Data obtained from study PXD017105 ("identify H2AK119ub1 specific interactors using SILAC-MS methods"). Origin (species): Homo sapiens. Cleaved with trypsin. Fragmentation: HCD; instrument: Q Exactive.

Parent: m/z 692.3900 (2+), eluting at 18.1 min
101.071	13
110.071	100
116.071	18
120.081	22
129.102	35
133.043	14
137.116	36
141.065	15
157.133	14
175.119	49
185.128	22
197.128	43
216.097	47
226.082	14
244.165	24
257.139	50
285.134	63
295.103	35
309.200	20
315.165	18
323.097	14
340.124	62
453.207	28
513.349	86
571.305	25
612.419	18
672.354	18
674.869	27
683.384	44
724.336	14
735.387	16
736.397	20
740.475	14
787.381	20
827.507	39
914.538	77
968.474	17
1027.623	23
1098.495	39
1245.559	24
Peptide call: unidentified